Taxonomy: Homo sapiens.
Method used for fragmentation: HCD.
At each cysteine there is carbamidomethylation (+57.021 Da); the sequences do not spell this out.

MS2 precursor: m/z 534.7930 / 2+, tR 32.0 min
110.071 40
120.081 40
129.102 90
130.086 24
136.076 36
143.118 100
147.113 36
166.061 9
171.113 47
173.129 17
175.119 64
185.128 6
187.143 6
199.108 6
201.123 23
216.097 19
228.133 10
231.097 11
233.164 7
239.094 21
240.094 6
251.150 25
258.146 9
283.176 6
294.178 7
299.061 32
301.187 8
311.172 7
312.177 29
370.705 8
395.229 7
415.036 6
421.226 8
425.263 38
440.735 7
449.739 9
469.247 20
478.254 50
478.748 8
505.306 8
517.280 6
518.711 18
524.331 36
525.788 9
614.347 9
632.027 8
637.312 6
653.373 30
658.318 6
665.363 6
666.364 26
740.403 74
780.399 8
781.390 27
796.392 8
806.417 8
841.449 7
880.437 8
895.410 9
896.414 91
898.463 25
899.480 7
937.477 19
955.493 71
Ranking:
1. LGGTSEVIHR - 99%
Modified residues: none
Elemental formula: C45H77N15O15
Calculated mass: 1067.5724 Da
Share of listed intensity explained: 53%
Backbone bonds with an ion: 9 of 9
Protein match: Paired amphipathic helix protein Sin3a (SIN3A, Q96ST3)
Organism: Homo sapiens
Assigned peaks: a2 at 143.118, y6 at 740.403, y9 at 955.493, y1 at 175.119, y9^2 at 478.254, b2 at 171.113, imm. H at 110.071, y3 at 425.263, y4 at 524.331, y5 at 653.373, y2 at 312.177, y8 at 898.463, IH internal at 251.150, y9-H2O^2 at 469.247, GGT internal at 216.097, y9-H2O at 937.477, b3 at 228.133, precursor-H2O^2 at 525.788, y8^2 at 449.739, y6^2 at 370.705, y7^2 at 421.226, y7 at 841.449, b4-H2O at 311.172, y8-H2O^2 at 440.735